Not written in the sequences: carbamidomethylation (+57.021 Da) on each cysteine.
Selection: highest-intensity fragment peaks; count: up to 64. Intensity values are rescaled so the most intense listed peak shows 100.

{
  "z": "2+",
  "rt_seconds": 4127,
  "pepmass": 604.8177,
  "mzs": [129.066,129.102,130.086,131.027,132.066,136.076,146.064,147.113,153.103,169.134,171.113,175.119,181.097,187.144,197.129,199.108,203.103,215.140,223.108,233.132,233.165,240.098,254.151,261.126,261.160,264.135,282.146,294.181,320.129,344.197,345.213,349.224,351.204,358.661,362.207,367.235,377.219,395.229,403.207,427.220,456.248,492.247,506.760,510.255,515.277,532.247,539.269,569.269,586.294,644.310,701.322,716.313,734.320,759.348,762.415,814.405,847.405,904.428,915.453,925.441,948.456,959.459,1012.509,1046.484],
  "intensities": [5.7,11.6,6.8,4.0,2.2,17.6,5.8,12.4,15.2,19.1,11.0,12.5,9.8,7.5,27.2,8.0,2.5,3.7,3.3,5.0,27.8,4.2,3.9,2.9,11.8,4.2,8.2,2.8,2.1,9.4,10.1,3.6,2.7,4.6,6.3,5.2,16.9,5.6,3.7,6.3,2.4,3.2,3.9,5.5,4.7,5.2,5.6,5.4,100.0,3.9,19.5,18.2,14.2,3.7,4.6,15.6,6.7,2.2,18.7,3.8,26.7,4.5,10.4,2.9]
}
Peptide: (+26.02)-LGPTLDPANER
Match confidence: 85%
Order not shown by the fragments: L1-G2, P7-E10
Peak identities: y5 at 586.294; b2 at 197.129; y6 at 701.322; a2 at 169.134; y8 at 915.453; b4-18 at 377.219; y7 at 814.405; y1 at 175.119; PT-28 internal at 171.113; y9 at 1012.509; PT-18 internal at 181.097; PT internal at 199.108; TL-28 internal at 187.144; PTLD internal at 427.220; b4 at 395.229; y5-17 at 569.269; a4 at 367.235; y9^2 at 506.760; TL internal at 215.140; b3 at 294.181

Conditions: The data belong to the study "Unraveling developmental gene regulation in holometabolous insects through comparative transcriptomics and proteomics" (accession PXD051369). The sample is from Bombyx mori. The sample: material: whole animal; time: egg, freshly laid (white); stage: egg. The protease here was trypsin. Spectra from Orbitrap Exploris 480, fragmentation method HCD.